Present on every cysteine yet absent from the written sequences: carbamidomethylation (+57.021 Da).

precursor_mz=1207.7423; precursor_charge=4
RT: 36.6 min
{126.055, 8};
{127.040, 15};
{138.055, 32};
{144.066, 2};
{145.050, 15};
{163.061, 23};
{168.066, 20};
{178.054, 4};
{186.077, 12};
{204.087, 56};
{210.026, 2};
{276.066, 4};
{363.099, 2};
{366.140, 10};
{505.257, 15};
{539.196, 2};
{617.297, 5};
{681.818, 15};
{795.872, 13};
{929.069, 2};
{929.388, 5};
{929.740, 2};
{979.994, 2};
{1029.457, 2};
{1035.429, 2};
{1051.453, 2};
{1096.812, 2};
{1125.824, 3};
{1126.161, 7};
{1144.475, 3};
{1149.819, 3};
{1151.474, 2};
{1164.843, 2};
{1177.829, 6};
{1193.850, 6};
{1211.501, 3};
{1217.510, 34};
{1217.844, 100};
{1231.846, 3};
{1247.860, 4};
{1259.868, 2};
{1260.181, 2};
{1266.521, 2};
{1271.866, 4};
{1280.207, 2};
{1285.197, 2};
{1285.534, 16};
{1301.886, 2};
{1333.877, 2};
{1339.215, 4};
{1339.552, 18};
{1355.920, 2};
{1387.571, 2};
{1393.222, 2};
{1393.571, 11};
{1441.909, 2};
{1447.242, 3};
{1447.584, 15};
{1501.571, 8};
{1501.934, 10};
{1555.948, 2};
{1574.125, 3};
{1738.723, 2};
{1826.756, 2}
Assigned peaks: 138.055 ox HexNAc fragment, 144.066 ox HexNAc fragment, 168.066 ox HexNAc-2H2O, 186.077 ox HexNAc-H2O, 204.087 ox HexNAc, 276.066 b2, 363.099 b3, 366.140 ox HexHexNAc, 505.257 y4, 617.297 y10²⁺, 681.818 y11²⁺, 795.872 y13²⁺, 1149.819 Y0³⁺, 1217.510 Y1³⁺, 1217.844 Y1³⁺ M+1, 1285.197 Y2³⁺, 1339.215 Y3³⁺
Candidates, best first:
- CDSGFALDSEERNCTDIDECRISPDLCGR carrying about 1379 Da of N-glycan of unsettled composition, taking the precursor as the M+2 isotope peak (90%)
Observed mass: 4826.940 Da

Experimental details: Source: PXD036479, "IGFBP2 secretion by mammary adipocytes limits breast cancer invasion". Organism of origin: Homo sapiens. Recorded for this sample: material: conditioned medium; extract: GFP-trap immunoprecipitation after DTBP cross-linking. Proteolysis was carried out with trypsin. Spectra were acquired by HCD fragmentation; the instrument was Q Exactive HF.